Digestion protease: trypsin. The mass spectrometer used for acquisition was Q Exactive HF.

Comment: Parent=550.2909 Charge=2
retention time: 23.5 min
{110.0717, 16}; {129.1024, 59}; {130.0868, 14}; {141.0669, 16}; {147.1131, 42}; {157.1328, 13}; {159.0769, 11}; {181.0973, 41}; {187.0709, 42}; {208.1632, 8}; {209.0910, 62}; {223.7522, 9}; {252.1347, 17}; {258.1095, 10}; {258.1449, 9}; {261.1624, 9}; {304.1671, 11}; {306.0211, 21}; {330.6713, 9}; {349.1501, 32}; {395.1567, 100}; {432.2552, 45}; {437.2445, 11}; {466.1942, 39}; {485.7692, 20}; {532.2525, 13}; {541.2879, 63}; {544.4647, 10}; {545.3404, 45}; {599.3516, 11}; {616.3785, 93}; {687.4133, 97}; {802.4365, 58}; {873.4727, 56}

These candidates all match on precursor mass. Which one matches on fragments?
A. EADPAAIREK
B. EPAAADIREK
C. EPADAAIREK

The peptide is EPADAAIREK (C). Matched b and y fragment ions: 6 for A, 7 for B and 9 for C.

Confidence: 0.99
Peaks accounted for: 129.1024 (y1-H2O) | 130.0868 (y1-NH3) | 147.1131 (y1) | 159.0769 (internal AD-CO) | 187.0709 (internal AD) | 209.0910 (b2-H2O) | 258.1095 (internal ADA) | 258.1449 (y2-H2O) | 395.1567 (b4-H2O) | 432.2552 (y3) | 437.2445 (y8²⁺) | 466.1942 (b5-H2O) | 485.7692 (y9²⁺) | 541.2879 (precursor-H2O²⁺) | 545.3404 (y4) | 599.3516 (y5-NH3) | 616.3785 (y5) | 687.4133 (y6) | 802.4365 (y7) | 873.4727 (y8)